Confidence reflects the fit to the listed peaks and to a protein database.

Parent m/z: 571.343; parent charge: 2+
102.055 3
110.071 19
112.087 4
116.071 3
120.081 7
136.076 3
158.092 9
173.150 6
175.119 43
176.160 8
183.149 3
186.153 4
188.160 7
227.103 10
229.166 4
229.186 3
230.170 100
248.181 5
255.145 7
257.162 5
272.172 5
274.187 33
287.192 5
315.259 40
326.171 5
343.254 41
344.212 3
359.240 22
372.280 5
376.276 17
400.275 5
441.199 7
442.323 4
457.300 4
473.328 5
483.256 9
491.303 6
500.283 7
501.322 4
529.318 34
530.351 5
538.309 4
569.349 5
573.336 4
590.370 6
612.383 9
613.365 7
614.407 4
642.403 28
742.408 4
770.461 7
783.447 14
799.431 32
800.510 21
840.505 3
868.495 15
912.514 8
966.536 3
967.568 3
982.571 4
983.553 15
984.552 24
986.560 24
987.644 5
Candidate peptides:
1) (tmt)-GIEIPEVR (more likely than not)
What each peak is:
102.055 3 immonium E
110.071 19 ?
112.087 4 immonium R-NH3
116.071 3 ?
120.081 7 ?
136.076 3 ?
158.092 9 y1-NH3
173.150 6 ?
175.119 43 y1
176.160 8 ?
183.149 3 ?
186.153 4 ?
188.160 7 ?
227.103 10 ?
229.166 4 ?
229.186 3 ?
230.170 100 whole tag
248.181 5 ?
255.145 7 ?
257.162 5 y2-NH3
272.172 5 ?
274.187 33 y2
287.192 5 b1
315.259 40 ?
326.171 5 internal PEV
343.254 41 ?
344.212 3 ?
359.240 22 ?
372.280 5 a2
376.276 17 ?
400.275 5 b2
441.199 7 ?
442.323 4 ?
457.300 4 ?
473.328 5 ?
483.256 9 y4-NH3
491.303 6 ?
500.283 7 y4
501.322 4 a3
529.318 34 b3
530.351 5 ?
538.309 4 ?
569.349 5 ?
573.336 4 ?
590.370 6 ?
612.383 9 ?
613.365 7 y5
614.407 4 a4
642.403 28 b4
742.408 4 y6
770.461 7 ?
783.447 14 ?
799.431 32 ?
800.510 21 ?
840.505 3 a6
868.495 15 b6
912.514 8 ?
966.536 3 ?
967.568 3 b7
982.571 4 ?
983.553 15 ?
984.552 24 ?
986.560 24 ?
987.644 5 ?

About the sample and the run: Species sampled: Rattus norvegicus. Recorded for this sample: strain: INS-1E; material: cell lysate; medium: Krebs-Ringer bicarbonate HEPES buffer; multiplexed conditions: high glucose 16.7 mM and low glucose 2.5 mM at 5, 30 and 60 min. Proteolytic enzyme: trypsin. These spectra were measured on LTQ Orbitrap Elite.